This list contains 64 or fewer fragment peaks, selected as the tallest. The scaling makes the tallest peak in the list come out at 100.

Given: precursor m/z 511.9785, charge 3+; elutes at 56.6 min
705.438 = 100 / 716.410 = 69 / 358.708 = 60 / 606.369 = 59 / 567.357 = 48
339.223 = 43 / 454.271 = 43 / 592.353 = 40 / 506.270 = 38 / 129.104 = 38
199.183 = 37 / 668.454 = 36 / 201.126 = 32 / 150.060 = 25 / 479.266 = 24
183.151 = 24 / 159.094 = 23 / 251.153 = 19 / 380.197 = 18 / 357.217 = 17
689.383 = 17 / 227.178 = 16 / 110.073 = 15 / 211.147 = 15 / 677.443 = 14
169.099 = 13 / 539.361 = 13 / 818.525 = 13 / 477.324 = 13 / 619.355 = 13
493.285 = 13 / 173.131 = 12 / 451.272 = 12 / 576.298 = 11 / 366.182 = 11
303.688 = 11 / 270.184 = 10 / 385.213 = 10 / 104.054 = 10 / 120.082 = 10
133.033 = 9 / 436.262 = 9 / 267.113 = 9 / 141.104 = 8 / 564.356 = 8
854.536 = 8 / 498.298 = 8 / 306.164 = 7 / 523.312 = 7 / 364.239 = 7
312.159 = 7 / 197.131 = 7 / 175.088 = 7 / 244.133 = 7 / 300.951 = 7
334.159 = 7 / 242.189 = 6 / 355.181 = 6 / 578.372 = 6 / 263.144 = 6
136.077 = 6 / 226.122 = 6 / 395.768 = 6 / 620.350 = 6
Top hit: IILHEVIPIKDIM
Confidence in the match: 0.99
Calculated mass: 1532.9000 Da
Intensity explained: 56%
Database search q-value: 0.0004
Observed mass: 1532.914 Da
Fragment ions:
Imm-M: 104.05
Imm-H: 110.07
y1: 150.06
a2: 199.18
b2: 227.18
y2: 263.14
b5^2+: 303.69
internal IKD: 357.22
y6^2+: 358.71
internal ILH: 364.24
internal HEV: 366.18
internal LHE: 380.20
internal PIKD: 454.27
b4: 477.32
internal LHEV: 479.27
internal ILHE: 493.29
y4: 506.27
internal PIKDI: 567.36
a5: 578.37
b5: 606.37
y5: 619.36
a6: 677.44
b6: 705.44
y6: 716.41
b7: 818.53

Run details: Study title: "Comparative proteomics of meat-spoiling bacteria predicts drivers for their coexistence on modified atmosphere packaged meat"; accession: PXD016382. Sample conditions: material: bacterial cells; medium: meat simulation medium; time: exponential growth phase. Protease: trypsin. For these measurements the instrument was Q Exactive HF-X and fragmentation was done by HCD.